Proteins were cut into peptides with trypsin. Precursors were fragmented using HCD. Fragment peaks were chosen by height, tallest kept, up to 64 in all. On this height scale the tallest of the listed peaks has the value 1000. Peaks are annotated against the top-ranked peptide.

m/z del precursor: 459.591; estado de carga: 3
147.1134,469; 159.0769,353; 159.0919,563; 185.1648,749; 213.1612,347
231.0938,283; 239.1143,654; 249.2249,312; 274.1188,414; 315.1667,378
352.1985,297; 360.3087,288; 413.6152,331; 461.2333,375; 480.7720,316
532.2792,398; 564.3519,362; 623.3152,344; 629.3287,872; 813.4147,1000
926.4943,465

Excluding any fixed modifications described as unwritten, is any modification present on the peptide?
None to report.

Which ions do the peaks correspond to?
y1 at 147.1134, a2 at 185.1648, b2 at 213.1612, int(TH) at 239.1143, y6 2+ at 315.1667, int(THL) at 352.1985, y4 at 461.2333, y5 at 532.2792, b5 at 564.3519, y6 at 629.3287, y8 at 813.4147, y9 at 926.4943

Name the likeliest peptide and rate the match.
  IVTHLPSPADAQK: 99%

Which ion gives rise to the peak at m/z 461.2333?
The annotation at m/z 461.2333 is y4, which stands for the last 4 residues (DAQK), charge 1+.